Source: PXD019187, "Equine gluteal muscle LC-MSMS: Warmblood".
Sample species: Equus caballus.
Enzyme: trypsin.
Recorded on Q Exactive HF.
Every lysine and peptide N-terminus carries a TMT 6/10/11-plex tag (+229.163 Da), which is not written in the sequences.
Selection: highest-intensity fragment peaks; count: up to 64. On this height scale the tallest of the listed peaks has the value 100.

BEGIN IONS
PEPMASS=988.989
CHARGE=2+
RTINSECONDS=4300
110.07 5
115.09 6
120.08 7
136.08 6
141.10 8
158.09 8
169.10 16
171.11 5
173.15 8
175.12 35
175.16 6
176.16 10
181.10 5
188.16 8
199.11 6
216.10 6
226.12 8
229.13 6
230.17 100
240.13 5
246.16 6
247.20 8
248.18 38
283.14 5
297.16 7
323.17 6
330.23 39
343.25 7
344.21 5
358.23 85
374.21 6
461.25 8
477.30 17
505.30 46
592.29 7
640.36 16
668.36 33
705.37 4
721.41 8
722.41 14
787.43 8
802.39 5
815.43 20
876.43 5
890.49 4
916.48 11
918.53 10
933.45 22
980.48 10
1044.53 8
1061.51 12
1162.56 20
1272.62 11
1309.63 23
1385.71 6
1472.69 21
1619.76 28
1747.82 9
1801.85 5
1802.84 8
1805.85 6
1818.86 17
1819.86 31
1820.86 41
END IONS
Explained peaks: 120.08 -> Imm-F, 136.08 -> Imm-Y, 158.09 -> y1-NH3, 175.12 -> y1, 216.10 -> int. SQ, 229.13 -> y2-NH3, 230.17 -> cleaved tag, 246.16 -> y2, 330.23 -> a1, 358.23 -> b1, 374.21 -> y3, 461.25 -> y4, 477.30 -> a2, 505.30 -> b2, 592.29 -> y5, 640.36 -> a3, 668.36 -> b3, 705.37 -> y6, 787.43 -> a4, 802.39 -> y7-NH3, 815.43 -> b4, 876.43 -> y8, 916.48 -> b5, 933.45 -> y9, 980.48 -> p-NH3 2+, 1044.53 -> b6, 1061.51 -> y10, 1162.56 -> y11, 1272.62 -> b9, 1309.63 -> y12, 1385.71 -> b10, 1472.69 -> y13, 1619.76 -> y14
Assignment: QFYFTQGGNLMSQAR (prob. 99%)
Monoisotopic mass: 1975.9777 Da | Intensity explained: 67% | Backbone bonds with an ion: 13 of 14 | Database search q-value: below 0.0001 | Source protein: DCC-interacting protein 13-alpha (APPL1, F6PPE5) | Location: 300-314 | Residues the ladder does not order: G8-N9